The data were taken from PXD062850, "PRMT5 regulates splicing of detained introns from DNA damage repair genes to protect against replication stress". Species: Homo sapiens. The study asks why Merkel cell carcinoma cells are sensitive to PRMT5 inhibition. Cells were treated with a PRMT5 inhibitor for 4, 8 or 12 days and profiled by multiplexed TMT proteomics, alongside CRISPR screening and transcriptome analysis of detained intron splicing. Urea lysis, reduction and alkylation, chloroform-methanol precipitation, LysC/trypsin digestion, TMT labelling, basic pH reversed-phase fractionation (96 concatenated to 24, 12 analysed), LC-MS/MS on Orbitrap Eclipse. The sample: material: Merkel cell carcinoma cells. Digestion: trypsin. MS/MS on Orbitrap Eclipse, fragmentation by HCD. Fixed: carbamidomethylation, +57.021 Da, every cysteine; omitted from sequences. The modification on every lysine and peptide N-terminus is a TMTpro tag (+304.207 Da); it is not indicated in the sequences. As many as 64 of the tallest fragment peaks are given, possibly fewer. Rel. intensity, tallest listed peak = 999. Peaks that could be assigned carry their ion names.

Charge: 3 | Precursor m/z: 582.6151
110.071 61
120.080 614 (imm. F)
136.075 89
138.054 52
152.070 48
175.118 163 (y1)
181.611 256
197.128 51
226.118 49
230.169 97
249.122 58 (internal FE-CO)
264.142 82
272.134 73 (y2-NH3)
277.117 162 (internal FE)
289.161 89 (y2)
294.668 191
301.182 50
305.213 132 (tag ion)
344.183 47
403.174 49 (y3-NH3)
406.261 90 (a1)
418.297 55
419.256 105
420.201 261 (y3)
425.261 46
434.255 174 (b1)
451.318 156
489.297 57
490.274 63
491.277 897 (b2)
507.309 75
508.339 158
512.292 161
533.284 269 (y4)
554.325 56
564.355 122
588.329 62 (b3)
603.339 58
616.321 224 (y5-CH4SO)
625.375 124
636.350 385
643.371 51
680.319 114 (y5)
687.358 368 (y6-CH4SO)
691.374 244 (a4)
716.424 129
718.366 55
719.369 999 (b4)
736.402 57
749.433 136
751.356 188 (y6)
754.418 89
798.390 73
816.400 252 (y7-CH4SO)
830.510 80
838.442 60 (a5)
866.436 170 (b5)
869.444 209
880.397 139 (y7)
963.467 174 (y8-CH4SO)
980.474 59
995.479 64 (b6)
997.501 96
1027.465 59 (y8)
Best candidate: EGPMFEAM[Oxidation]IMNR
Confidence: 99%
Molecular formula: C68[13C]7H121N17[15N]2O22S3; Error: -2.1 ppm; Intensity explained: 62%; Bonds covered: 11 of 11; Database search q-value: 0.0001; Species: Homo sapiens; Residues whose order the peaks leave open: none